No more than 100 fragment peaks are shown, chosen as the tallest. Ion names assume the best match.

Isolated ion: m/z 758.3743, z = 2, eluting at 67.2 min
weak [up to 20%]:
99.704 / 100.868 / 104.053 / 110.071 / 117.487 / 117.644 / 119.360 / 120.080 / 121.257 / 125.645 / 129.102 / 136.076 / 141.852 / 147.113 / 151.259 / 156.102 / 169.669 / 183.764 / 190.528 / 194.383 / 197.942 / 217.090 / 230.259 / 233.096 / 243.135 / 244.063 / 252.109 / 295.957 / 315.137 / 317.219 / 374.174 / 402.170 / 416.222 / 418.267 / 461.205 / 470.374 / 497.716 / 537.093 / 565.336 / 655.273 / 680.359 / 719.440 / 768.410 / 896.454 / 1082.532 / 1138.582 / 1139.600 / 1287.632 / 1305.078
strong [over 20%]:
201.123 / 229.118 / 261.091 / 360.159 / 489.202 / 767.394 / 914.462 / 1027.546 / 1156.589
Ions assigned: {"immonium M": 104.053, "immonium F": 120.080, "y1-H2O": 129.102, "y1": 147.113, "a2": 201.123, "b2": 229.118, "int. ME-CO": 233.096, "int. EI": 243.135, "int. ME": 261.091, "y3": 317.219, "b3": 360.159, "int. LME": 374.174, "y4": 418.267, "a4": 461.205, "b4": 489.202, "y5": 565.336, "y6": 680.359, "y7": 767.394, "y8-H2O": 896.454, "y8": 914.462, "y9": 1027.546, "y10-H2O": 1138.582, "y10": 1156.589, "y11": 1287.632}
Leading candidate: DLMEIFSDFTGLK
Posterior probability: 99%
Competing matches: none
Mods: none
Chemical formula: C69H106N14O22S
Calculated monoisotopic mass: 1514.7327 Da
Bond coverage: 10 of 12

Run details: Source organism: Prevotella intermedia ATCC 25611 = DSM 20706. The enzyme used for digestion was trypsin. Source instrument: Orbitrap Fusion Lumos.